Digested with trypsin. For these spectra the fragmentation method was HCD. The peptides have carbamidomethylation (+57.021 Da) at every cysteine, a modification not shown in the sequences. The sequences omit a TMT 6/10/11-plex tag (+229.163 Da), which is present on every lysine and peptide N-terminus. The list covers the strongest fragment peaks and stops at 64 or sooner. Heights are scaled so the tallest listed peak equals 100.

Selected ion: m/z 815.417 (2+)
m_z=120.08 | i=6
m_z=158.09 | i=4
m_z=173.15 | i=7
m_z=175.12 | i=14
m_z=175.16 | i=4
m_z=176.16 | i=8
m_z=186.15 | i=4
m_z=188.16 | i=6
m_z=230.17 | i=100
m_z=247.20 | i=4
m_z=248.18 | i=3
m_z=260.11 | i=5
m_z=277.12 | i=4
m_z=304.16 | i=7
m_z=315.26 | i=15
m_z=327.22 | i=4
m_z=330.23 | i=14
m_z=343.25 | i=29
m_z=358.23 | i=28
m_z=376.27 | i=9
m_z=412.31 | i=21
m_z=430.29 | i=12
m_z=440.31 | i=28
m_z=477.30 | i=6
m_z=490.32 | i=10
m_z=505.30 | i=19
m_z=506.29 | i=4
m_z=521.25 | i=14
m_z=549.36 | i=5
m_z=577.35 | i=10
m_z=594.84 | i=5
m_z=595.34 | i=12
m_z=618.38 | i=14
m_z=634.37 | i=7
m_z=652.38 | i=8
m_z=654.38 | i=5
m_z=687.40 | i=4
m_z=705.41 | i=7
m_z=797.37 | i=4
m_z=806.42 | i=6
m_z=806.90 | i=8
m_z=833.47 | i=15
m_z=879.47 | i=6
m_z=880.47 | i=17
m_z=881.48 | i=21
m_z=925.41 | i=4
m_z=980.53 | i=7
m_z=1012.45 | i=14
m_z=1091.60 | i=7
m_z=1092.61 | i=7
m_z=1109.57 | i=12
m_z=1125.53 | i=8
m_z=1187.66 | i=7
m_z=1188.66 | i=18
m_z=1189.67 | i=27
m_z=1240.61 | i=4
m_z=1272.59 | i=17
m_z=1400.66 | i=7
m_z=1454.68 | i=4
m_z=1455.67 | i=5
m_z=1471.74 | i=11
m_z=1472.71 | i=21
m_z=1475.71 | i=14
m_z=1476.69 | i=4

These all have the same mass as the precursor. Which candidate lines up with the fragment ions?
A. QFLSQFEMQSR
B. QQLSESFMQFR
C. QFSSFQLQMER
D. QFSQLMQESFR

Option: A; peptide: QFLSQFEMQSR.

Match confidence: 99%
Matched peaks:
175.12 y1
521.25 y4
925.41 y7
1012.45 y8
1125.53 y9
1272.59 y10
358.23 b1
505.30 b2
618.38 b3
705.41 b4
833.47 b5
980.53 b6
1109.57 b7
1240.61 b8
158.09 y1-NH3
687.40 b4-H2O
330.23 a1
477.30 a2
806.42 p-H2O++
806.90 p-NH3++
120.08 immonium F
230.17 cleaved tag